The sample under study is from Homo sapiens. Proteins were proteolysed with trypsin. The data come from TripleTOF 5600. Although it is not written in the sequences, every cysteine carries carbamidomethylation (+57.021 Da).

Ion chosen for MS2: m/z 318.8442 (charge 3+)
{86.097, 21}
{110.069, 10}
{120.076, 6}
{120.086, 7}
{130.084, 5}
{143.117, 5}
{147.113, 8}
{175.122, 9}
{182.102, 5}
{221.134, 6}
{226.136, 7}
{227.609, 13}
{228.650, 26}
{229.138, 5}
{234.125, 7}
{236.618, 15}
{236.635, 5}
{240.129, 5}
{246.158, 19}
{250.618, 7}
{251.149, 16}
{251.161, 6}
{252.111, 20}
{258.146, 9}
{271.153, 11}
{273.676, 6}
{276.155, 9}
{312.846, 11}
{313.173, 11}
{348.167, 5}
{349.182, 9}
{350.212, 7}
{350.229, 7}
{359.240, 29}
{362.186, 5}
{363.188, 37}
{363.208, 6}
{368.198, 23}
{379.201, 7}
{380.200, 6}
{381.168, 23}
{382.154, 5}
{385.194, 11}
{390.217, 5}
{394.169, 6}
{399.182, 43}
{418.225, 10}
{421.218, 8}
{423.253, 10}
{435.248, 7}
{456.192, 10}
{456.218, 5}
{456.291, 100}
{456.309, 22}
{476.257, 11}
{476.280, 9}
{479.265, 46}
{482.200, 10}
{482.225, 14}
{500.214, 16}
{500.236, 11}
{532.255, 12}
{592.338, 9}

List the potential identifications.
- IHVELSEK - 0.99

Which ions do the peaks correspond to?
{"y(1)": 147.11, "y(2)": 276.16, "y(3)": 363.19, "y(4)": 476.28, "y(7)^2": 421.22, "b(2)": 251.15, "b(3)": 350.21, "b(4)": 479.27, "b(5)": 592.34, "y(1)-NH3": 130.08, "y(2)-H2O": 258.15, "precursor-H2O^3": 312.85, "precursor-NH3^3": 313.17, "imm(L/I)": 86.10, "imm(H)": 110.07}